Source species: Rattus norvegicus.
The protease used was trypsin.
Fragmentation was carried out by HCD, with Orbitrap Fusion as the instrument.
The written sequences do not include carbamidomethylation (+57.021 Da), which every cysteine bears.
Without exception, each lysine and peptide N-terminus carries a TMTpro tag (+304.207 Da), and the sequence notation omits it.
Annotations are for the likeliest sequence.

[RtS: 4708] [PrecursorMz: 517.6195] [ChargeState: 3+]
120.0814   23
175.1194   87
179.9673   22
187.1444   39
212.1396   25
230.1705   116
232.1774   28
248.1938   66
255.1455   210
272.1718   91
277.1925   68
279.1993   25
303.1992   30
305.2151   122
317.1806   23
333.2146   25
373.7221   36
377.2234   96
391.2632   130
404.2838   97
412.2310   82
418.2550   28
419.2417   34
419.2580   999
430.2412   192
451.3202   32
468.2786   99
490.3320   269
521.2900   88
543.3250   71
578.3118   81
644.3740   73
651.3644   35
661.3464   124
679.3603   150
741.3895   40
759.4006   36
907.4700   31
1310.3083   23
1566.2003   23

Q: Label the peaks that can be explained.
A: 175.1194 = y1+ +R; 272.1718 = y2+ +P; 430.2412 = y4+ +GT; 543.3250 = y5+ +L; 644.3740 = y6+ +T; 759.4006 = y7+ +D; 521.2900 = b2+ +TD; 578.3118 = b3+ +G; 679.3603 = b4+ +T; 907.4700 = b6+ +LD; 255.1455 = y2-NH3+; 412.2310 = y4-H2O+; 741.3895 = y7-H2O+; 661.3464 = b4-H2O+; 651.3644 = a4+; 305.2151 = cleaved tag

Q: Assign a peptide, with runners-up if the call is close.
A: TDGTLDTLGTPR
Match probability: 99%

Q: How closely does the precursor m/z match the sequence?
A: The calculated m/z is 517.6164, so the error is +6.1 ppm.

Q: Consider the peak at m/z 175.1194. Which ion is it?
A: m/z 175.1194 is assigned as y1+, that is, the last residue (R), charge 1+.

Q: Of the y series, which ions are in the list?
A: y1, y2, y4, y5, y6 and y7.

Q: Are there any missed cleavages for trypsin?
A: There are none.